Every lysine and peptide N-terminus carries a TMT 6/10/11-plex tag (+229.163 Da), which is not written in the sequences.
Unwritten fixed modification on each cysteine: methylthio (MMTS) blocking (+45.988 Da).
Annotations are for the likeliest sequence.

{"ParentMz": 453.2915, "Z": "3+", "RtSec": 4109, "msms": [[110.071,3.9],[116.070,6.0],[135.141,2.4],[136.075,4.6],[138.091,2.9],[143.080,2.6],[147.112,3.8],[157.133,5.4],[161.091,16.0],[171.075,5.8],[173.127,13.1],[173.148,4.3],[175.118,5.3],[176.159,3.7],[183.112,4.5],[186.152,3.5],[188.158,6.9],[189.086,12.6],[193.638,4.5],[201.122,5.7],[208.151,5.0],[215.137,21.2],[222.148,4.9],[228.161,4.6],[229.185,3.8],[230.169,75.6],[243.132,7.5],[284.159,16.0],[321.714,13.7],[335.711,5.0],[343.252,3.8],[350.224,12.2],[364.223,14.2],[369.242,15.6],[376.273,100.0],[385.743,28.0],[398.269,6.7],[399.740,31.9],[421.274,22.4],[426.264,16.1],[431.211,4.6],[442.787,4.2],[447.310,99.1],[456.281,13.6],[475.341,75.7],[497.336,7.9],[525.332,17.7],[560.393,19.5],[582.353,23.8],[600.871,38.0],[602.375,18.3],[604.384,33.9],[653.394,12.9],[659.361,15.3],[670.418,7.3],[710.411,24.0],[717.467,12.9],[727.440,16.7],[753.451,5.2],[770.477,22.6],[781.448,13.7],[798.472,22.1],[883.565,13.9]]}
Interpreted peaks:
| m/z | ion |
|---|---|
| 193.638 | b1++ |
| 222.148 | b2++ |
| 230.169 | whole tag |
| 335.711 | b5++ |
| 364.223 | b6++ |
| 376.273 | y1 |
| 399.740 | b7++ |
| 426.264 | b2-NH3 |
| 447.310 | y2 |
| 456.281 | b8++ |
| 525.332 | b3-NH3 |
| 560.393 | y3 |
| 582.353 | b4-NH3 |
| 653.394 | b5-NH3 |
| 670.418 | b5 |
| 710.411 | b6-NH3 |
| 727.440 | b6 |
| 770.477 | a7 |
| 781.448 | b7-NH3 |
| 798.472 | b7 |
Proposed peptide: RGVGAGAIAK
How sure: secure
Competing matches: n/a
Chemical formula: C54[13C]8H110N16[15N]2O15
Calculated mass: 1356.8607 Da
Precursor mass error: -5.9 ppm
Cleavages seen: 7 of 9
Neutral mass: 1356.853 Da

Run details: The study covers Mus musculus and Rattus norvegicus. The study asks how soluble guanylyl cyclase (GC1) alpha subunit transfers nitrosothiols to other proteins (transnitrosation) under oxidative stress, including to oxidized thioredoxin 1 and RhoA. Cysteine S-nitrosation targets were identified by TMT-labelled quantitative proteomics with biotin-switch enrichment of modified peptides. Proteins digested with trypsin, TMT 10-plex labelled, pooled, high-pH RP fractionated; biotinylated (formerly S-nitrosated) peptides enriched by avidin affinity; nano-LC C18 on Orbitrap, data-dependent CID MS/MS. Proteolysis was carried out with trypsin. Source instrument: Q Exactive HF.